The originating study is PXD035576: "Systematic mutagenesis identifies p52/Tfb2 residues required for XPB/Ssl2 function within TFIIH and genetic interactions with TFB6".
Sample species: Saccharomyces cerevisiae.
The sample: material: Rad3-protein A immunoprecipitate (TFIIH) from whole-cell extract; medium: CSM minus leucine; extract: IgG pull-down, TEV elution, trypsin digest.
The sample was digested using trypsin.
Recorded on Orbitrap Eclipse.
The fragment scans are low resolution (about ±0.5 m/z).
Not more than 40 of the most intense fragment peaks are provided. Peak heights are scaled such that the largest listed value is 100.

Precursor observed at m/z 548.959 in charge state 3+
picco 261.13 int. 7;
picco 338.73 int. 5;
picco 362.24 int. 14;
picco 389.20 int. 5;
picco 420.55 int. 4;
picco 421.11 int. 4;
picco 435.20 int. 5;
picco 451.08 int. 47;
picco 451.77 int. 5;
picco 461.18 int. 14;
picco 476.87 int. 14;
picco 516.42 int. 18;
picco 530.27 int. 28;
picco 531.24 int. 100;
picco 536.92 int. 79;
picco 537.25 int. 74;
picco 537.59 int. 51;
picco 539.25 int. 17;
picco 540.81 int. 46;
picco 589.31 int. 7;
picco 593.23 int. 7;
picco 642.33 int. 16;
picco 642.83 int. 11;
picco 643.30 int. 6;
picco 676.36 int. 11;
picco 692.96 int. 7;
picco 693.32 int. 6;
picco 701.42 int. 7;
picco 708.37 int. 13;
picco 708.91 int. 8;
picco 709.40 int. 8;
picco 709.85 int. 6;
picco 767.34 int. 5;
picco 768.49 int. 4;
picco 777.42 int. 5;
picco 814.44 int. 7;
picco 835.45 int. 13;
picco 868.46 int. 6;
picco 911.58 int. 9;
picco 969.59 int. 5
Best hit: YPFVLFTTSQVTNK, good
Modified residues: none | Elemental formula: C78H117N17O22 | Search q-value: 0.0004 | Protein match: Putative ATP-dependent RNA helicase YLR419W (YLR419W, Q06698) | Order not fixed by the main ion series: Y1-F6, T12-K14
Fragment assignments: y(3) +TNK at 362.24, y(4) +V at 461.18, y(5) +Q at 589.31, y(6) +S at 676.36, y(6)++ at 338.73, y(7) +T at 777.42, y(7)++ at 389.20, b(6) at 767.34, b(7) +T at 868.46, b(8) +T at 969.59, b(11)++ +SQV at 642.33